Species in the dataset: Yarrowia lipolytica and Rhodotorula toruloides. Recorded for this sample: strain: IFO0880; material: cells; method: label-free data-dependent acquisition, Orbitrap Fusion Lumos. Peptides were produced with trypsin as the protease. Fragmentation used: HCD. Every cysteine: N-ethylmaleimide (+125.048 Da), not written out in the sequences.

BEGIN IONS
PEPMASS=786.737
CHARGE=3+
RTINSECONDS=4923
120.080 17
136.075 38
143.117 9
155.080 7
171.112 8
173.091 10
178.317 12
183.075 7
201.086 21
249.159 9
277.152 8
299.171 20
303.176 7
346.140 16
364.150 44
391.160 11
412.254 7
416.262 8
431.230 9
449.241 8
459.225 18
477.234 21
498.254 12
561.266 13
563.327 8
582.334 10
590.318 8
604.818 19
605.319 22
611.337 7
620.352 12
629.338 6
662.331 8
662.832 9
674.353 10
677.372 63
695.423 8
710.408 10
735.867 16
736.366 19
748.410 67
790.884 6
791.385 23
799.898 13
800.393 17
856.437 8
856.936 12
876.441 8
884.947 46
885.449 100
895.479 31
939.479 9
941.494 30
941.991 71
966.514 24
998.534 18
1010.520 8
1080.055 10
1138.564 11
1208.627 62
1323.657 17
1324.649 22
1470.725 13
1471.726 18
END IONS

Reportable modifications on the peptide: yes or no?
No.

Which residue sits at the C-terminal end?
Lysine (K).

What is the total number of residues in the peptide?
A total of 21 residues.

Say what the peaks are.
582.334 y5 | 695.423 y6 +L | 939.479 y8 +ED | 1010.520 y9 +A | 1208.627 y11 +PT | 604.818 y11++ | 1323.657 y12 +D | 662.331 y12++ | 1470.725 y13 +F | 735.867 y13++ | 799.898 y14++ +Q | 856.437 y15++ +L | 884.947 y16++ +G | 941.494 y17++ +L | 201.086 b2 +EA | 364.150 b3 +Y | 477.234 b4 +L | 590.318 b5 +L | 790.884 y14-H2O++ | 791.385 y14-NH3++ | 876.441 y16-NH3++ | 183.075 b2-H2O | 346.140 b3-H2O | 459.225 b4-H2O | 629.338 b6-H2O | 173.091 a2 | 449.241 a4 | 143.117 internal LG-CO | 171.112 internal LG | 249.159 internal YL-CO | 277.152 internal YL | 299.171 internal GLQ | 391.160 internal QFD | 412.254 internal LGLQ | 120.080 imm. F | 136.075 imm. Y | 605.319 y11++ M+1 | 662.832 y12++ M+1 | 736.366 y13++ M+1 | 800.393 y14++ M+1 | 856.936 y15++ M+1 | 1324.649 y12 M+1 | 1471.726 y13 M+1

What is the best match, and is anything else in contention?
EAYLLGLQFDPTAEDLHQAVK, probability 99%

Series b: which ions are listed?
b2, b3, b4 and b5.

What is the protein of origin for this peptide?
Translocation protein SEC72 (Rt10032_c06g2989, A0A511KF45, Rhodotorula toruloides), residues 181 to 201; number of other genes with the same peptide: 2.

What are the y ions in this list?
y5, y6, y8, y9, y11, y12, y13, y14, y15, y16 and y17.

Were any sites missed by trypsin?
Count: 0.